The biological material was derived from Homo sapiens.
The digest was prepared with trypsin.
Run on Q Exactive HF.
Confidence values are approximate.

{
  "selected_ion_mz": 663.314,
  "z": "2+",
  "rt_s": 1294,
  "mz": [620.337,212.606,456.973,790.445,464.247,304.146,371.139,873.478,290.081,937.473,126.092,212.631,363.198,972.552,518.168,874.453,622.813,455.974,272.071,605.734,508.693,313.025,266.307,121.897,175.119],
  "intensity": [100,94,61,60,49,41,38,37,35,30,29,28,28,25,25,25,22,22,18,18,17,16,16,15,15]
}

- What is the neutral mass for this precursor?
  A neutral mass of 1324.613 Da follows from (m/z − 1.00728) × 2.

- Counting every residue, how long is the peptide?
  11 residues in total.

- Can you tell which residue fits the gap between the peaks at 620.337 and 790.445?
  gap=170.108; residue=lysine (K) with acetylation; residue mass=170.106

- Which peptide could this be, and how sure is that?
    EC[+57.0215]VM[+15.9949]K[+42.0106]GVTSTR [0.99]

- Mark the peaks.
  620.34 is y6, 790.45 is y7, 464.25 is y4, 371.14 is b3-H2O, 873.48 is y8-CH4SO, 290.08 is b2, 937.47 is y8, 126.09 is imm(K(ac)-NH3), 363.20 is y3, 972.55 is y9-CH4SO, 518.17 is b4-H2O, 272.07 is b2-H2O, 175.12 is y1

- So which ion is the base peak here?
  m/z 620.337 represents y6, namely the last 6 residues (GVTSTR), charge 1+.

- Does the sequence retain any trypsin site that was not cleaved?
  Missed sites: 0.